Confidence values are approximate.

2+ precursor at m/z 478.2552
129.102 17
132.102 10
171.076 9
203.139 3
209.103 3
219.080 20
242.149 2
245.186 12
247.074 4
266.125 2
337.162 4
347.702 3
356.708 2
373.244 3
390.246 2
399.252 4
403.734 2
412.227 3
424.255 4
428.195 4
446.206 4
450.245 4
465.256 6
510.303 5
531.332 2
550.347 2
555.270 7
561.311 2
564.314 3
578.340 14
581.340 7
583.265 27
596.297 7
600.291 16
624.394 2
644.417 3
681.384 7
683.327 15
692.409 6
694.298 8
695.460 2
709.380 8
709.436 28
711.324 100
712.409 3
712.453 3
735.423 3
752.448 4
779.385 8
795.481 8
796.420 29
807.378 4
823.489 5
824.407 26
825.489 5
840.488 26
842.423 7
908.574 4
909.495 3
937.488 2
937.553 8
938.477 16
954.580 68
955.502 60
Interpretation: DMKAHQLL, probability 99%
Mods: none
Theoretical neutral mass: 954.4957 Da
Bonds covered: 6 of 7
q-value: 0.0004
From protein: Zinc finger protein 786 (ZNF786, Q8N393)
Precursor neutral mass: 954.496 Da
Peak labels: 711.324 b6 | 955.502 precursor | 709.436 y6 | 583.265 b5 | 824.407 b7 | 219.080 a2 | 683.327 a6 | 245.186 y2 | 132.102 y1 | 694.298 b6-NH3 | 581.340 y5 | 555.270 a5 | 692.409 y6-NH3 | 465.256 internal-KAHQ | 510.303 y4 | 337.162 internal-AHQ | 807.378 b7-NH3 | 247.074 b2 | 450.245 internal-AHQL | 446.206 b4 | 428.195 b4-H2O | 209.103 internal-AH | 412.227 y7-NH3++ | 373.244 y3 | 564.314 y5-NH3 | 266.125 internal-HQ | 242.149 internal-QL

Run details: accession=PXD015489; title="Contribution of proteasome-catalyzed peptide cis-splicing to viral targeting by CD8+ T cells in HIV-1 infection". Organism: Homo sapiens. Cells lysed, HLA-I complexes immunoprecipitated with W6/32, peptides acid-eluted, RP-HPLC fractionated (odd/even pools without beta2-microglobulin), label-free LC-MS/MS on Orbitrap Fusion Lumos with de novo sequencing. Recorded for this sample: strain: C8166; material: T cell line cells; treatment: uninfected; extract: HLA class I-bound peptides (W6/32 immunoprecipitation). No protease digestion was performed before the peptides were measured. Instrument used: Orbitrap Fusion Lumos.